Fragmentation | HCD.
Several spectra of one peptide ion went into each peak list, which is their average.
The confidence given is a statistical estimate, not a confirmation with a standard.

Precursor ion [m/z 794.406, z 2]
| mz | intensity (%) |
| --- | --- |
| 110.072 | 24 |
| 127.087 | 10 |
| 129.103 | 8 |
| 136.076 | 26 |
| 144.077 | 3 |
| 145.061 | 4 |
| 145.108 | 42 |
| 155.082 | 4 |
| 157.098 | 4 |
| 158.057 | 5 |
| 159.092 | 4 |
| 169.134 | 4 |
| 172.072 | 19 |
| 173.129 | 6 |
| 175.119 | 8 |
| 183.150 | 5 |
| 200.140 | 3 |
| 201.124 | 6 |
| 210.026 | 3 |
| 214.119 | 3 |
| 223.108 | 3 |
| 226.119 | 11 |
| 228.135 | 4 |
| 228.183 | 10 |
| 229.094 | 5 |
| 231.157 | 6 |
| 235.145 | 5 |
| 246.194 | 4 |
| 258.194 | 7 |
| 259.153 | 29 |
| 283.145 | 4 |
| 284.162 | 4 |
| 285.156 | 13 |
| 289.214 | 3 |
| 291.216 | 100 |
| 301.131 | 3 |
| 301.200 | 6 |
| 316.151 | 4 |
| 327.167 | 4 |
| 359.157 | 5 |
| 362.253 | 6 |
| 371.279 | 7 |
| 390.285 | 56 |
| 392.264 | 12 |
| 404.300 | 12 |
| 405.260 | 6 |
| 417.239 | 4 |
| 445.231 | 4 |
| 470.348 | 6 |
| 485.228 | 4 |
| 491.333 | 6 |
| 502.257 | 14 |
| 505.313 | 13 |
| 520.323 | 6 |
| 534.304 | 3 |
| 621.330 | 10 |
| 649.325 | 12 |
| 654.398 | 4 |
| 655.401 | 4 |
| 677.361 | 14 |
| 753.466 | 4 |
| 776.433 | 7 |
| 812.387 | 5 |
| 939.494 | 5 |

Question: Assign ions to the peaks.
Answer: int. VG-CO 129.10 | imm(Y) 136.08 | whole tag 145.11 | int. VG 157.10 | imm(W) 159.09 | a1 231.16 | b1 259.15 | y1 291.22 | y2 390.29 | a2 417.24 | b2 445.23 | b3-NH3 485.23 | b3 502.26 | y3 505.31 | a4 621.33 | b4 649.33 | y5 677.36 | y6 776.43 | b5 812.39 | y7 939.49

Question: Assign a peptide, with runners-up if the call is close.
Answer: (+144.10)-NWGFYVGDDVK(+144.10)
Estimated confidence: 0.99

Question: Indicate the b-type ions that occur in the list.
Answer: b1, b2, b3, b4 and b5.